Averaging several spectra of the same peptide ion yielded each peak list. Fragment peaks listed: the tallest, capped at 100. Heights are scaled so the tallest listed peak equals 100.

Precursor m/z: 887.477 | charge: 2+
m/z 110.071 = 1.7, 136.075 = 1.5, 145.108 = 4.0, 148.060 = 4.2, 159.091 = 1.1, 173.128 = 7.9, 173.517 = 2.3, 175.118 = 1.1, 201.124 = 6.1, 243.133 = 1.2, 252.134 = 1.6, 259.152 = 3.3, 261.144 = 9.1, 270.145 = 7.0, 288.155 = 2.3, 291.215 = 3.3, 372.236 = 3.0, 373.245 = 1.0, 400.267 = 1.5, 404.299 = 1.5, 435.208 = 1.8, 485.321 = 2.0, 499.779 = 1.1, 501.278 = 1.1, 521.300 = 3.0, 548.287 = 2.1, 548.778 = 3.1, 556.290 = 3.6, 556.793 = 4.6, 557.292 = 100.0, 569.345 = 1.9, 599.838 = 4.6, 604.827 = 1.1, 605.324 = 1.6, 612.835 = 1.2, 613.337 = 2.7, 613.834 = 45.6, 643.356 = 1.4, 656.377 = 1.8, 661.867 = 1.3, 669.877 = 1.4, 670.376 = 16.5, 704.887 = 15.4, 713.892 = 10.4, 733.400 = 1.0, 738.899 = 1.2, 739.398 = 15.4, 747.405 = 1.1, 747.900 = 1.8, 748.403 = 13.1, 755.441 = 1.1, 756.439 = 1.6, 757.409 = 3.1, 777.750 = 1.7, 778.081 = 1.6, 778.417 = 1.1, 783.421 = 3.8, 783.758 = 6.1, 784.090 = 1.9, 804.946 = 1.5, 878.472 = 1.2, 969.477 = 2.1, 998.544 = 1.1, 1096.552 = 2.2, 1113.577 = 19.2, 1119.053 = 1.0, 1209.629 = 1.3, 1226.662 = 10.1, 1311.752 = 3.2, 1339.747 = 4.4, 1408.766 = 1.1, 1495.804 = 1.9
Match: (itraq4)-NIIRENNDIISSIE
ID confidence: 99%
Also possible: none
PTMs: an iTRAQ 4-plex tag on the N-terminus | Formula: C72[13C]3H128N21[15N]O27 | Theoretical neutral mass: 1772.9390 Da
Identified fragments: intact tag at 145.108, y1 at 148.060, internal IS-CO at 173.128, internal IS at 201.124, y2-H2O at 243.133, b1 at 259.152, y2 at 261.144, internal ISS-H2O at 270.145, internal ISS at 288.155, b2 at 372.236, b2+i at 373.245, y4 at 435.208, b3 at 485.321, b7^2 at 499.779, y5 at 548.287, b8-NH3^2 at 548.778, b8^2 at 557.292, b9-H2O^2 at 604.827, b9-NH3^2 at 605.324, b9^2 at 613.834, b10-NH3^2 at 661.867, b10^2 at 670.376, b11-H2O^2 at 704.887, b11^2 at 713.892, b12-H2O^2 at 748.403, b12^2 at 757.409, b13-H2O^2 at 804.946, precursor-H2O^2 at 878.472, b7 at 998.544, b8-NH3 at 1096.552, b8 at 1113.577, b9-NH3 at 1209.629, b9 at 1226.662, a10 at 1311.752, b10 at 1339.747, b11-H2O at 1408.766, b12-H2O at 1495.804

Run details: Organism: Plasmodium falciparum. Frag. method: HCD.